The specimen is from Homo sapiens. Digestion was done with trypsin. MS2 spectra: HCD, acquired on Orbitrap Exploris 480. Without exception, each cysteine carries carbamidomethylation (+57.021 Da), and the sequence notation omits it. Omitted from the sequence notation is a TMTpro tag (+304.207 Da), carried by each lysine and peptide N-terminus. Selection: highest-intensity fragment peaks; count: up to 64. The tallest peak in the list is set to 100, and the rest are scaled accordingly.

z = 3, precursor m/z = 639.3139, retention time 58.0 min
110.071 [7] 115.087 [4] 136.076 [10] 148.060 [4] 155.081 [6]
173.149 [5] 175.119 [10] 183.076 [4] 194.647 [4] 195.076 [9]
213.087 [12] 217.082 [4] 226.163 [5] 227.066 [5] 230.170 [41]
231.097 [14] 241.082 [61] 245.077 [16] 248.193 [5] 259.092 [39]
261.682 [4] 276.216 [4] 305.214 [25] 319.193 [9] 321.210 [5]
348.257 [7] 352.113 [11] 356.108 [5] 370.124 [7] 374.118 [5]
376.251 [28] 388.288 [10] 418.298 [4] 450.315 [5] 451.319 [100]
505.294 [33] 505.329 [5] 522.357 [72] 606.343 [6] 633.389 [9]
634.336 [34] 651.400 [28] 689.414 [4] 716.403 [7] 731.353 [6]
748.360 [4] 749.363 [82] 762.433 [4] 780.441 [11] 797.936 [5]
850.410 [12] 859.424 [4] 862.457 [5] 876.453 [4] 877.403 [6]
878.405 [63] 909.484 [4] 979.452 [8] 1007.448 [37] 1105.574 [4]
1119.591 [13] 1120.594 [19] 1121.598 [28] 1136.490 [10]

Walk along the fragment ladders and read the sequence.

Precursor (3+) at m/z 639.3139: neutral mass 1914.920 Da.

The y series goes from the C-terminus, and its starting value is water plus a proton (19.018):
y1 451.319: +432.301 = K(+304.21)
y2 522.357: +71.038 = A
y3 651.400: +129.043 = E
y4 780.441: +129.041 = E
y5 909.484: +129.043 = E
Step from the final y ion to the whole peptide (MH+): 1006.44 = a gap (residues unknown)

b ions, from the N-terminus, starting at a proton (1.007):
b1 376.251: +375.244 = A with the terminal +304.21
b2 505.294: +129.043 = E
b3 634.336: +129.042 = E
b4 749.363: +115.027 = D
b5 878.405: +129.042 = E
b6 1007.448: +129.043 = E
b7 1136.490: +129.042 = E

Peptide matched to the spectrum: AEEDEEEEEAK, computed mass 1914.919 Da.

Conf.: almost certain
Interpreted peaks:
  451.319 y1+
  226.163 y1++
  522.357 y2+
  261.682 y2++
  651.400 y3+
  780.441 y4+
  909.484 y5+
  376.251 b1+
  505.294 b2+
  634.336 b3+
  749.363 b4+
  878.405 b5+
  1007.448 b6+
  1136.490 b7+
  505.329 y2-NH3+
  633.389 y3-H2O+
  762.433 y4-H2O+
  731.353 b4-H2O+
  348.257 a1+
  606.343 a3+
  850.410 a5+
  979.452 a6+
  217.082 int ED-CO
  227.066 int ED-H2O
  231.097 int EE-CO
  241.082 int EE-H2O
  245.077 int ED
  259.092 int EE
  356.108 int EED-H2O
  374.118 int EED
  305.214 cleaved tag